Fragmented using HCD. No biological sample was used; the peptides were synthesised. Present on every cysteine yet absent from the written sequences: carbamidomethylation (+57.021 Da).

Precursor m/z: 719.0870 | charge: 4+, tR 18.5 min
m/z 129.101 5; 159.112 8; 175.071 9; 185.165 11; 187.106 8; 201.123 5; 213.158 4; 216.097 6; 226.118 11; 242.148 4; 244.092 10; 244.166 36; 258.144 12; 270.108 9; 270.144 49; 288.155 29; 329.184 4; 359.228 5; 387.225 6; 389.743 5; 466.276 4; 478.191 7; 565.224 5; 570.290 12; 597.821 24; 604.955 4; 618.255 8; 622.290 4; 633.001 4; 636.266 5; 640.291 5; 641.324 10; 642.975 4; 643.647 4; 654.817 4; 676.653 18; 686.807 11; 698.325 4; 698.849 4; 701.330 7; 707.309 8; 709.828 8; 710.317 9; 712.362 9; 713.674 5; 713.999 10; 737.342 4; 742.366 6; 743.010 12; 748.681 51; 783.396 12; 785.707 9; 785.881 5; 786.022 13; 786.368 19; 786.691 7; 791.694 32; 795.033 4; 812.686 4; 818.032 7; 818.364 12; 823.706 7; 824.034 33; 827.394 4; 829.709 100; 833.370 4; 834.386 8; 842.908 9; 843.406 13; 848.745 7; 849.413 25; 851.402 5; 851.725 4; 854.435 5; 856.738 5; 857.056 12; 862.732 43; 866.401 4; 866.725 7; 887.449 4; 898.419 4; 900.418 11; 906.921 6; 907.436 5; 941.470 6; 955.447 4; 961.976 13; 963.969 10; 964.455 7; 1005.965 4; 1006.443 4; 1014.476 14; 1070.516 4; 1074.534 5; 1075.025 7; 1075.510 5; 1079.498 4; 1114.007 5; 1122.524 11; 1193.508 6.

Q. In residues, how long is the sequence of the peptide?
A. A total of 26 residues.

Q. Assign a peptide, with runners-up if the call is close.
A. SSLVNESETNQNSSSDSEAERRPPPR (confidence 99%)

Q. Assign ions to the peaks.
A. b2 = 175.07; internal-LV-CO = 185.17; internal-SL = 201.12; internal-LV = 213.16; internal-TN = 216.10; internal-NE = 244.09; b3-H2O = 270.14; b3 = 288.16; a4 = 359.23; b4 = 387.23; y6^2 = 389.74; y4 = 466.28; y10^2 = 597.82; y16^3 = 604.96; y17^3 = 642.98; y18^3 = 676.65; y12^2 = 698.85; y13^2 = 742.37; y20^3 = 748.68; y14^2 = 785.88; y21^3 = 791.69; y22^3 = 829.71; y15-NH3^2 = 834.39; y15^2 = 842.91; y15^2 isotope = 843.41; y23^3 = 862.73; y16-NH3^2 = 898.42; b25^3 = 900.42; y16^2 = 906.92; y17-NH3^2 = 955.45; y17^2 = 963.97; y18-NH3^2 = 1005.97; y18^2 = 1014.48; y20-NH3^2 = 1114.01; y20^2 = 1122.52

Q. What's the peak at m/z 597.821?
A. The peak at m/z 597.821 is the ion y10^2, which here means the last 10 residues (SEAERRPPPR), charge 2+.